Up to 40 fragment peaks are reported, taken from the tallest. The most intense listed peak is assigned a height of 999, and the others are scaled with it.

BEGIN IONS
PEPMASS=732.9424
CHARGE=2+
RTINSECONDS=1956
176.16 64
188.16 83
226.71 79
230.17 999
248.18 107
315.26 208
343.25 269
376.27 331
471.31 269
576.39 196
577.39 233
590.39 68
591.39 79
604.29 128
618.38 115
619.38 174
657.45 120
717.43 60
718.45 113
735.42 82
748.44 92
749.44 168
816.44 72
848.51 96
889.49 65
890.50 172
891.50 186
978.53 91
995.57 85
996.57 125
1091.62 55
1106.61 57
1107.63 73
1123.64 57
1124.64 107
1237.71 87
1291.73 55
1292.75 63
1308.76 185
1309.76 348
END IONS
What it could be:
1) [TMT6plex]-LQFVGDSLK[TMT6plex]	secure
Calculated monoisotopic mass: 1463.8754 Da
Intensity explained: 43%
Bond coverage: 6 of 8
Observed mass: 1463.870 Da
Ions assigned:
376.27,y1
576.39,y3
748.44,y5
343.25,b1
471.31,b2
618.38,b3
889.49,b6
315.26,a1
590.39,a3
230.17,intact tag

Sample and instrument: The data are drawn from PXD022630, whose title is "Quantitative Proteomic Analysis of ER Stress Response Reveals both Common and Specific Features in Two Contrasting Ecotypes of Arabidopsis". The sample originates from Arabidopsis thaliana. Recorded for this sample: material: whole seedlings. The peptides come from proteins digested with trypsin. Mass spectrometer: Q Exactive. Fragmentation method: HCD.